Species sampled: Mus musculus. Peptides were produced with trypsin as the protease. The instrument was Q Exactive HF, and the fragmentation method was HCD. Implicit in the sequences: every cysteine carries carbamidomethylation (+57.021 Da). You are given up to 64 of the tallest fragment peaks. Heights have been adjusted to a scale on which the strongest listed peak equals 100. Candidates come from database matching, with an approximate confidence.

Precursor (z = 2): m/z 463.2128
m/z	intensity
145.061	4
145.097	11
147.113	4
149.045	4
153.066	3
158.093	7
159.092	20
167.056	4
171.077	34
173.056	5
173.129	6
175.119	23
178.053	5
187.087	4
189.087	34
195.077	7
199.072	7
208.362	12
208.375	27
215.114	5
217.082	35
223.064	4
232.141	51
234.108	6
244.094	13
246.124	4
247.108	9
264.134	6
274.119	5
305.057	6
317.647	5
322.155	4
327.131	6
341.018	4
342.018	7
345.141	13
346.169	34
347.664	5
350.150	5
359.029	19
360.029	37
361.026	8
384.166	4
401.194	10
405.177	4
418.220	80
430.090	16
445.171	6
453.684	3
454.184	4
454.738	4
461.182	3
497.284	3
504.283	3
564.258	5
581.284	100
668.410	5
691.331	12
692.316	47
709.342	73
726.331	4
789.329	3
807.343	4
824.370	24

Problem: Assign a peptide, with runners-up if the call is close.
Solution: TDQYWGR (prob. 99%)

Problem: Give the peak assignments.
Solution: y1-NH3 = 158.093, immonium W = 159.092, y1 = 175.119, a2 = 189.087, b2-H2O = 199.072, y2-NH3 = 215.114, b2 = 217.082, y2 = 232.141, int DQ = 244.094, int YW-CO = 322.155, b3-H2O = 327.131, b3 = 345.141, int YW = 350.150, y3-NH3 = 401.194, y3 = 418.220, y4-NH3 = 564.258, y4 = 581.284, y5-NH3 = 692.316, y5 = 709.342, y6-NH3 = 807.343, y6 = 824.370